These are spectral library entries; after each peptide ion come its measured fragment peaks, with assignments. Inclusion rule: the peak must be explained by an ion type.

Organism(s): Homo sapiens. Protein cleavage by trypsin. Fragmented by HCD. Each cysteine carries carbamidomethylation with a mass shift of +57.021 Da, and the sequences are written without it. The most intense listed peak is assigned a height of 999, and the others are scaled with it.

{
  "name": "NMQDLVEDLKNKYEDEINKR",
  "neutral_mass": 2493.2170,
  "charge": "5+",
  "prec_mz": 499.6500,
  "x": [136.076,175.120,201.124,218.097,229.066,229.120,246.092,321.191,330.197,479.589,489.177,517.285,517.619,533.763,555.628,597.816,598.642,602.264,631.664,654.834,659.387,669.362,718.880,774.415,832.940,897.459,903.458,1066.520],
  "h": [206,276,558,360,131,235,188,136,156,149,297,531,573,208,459,124,999,141,882,385,245,163,308,329,255,245,250,199],
  "label": ["Imm-Y","y1","DL-CO internal","a2","b2-NH3","DL internal","b2","y5-H2O^2","y5^2","y11^3","b4","y12^3","y12^3+i","y8^2","y13^3","y9^2","y14^3","b5","y15^3","y10^2","y5","y16^3","y11^2","y6","y13^2","y14^2","y7","y8"]
}
Reliability: confident

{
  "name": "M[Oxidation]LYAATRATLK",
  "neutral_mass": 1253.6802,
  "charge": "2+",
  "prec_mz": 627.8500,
  "x": [129.102,130.086,136.076,147.113,197.128,233.132,260.198,261.126,360.194,424.190,495.232,689.428,742.460,760.467,831.505,994.567,1107.651],
  "h": [204,162,231,264,74,999,70,430,51,231,78,131,23,308,645,966,157],
  "label": ["y1-H2O","y1-NH3","Imm-Y","y1","b2-CH4SO","a2","y2","b2","b3-CH4SO","b3","b4","y6","y7-H2O","y7","y8","y9","y10"]
}
Reliability: confident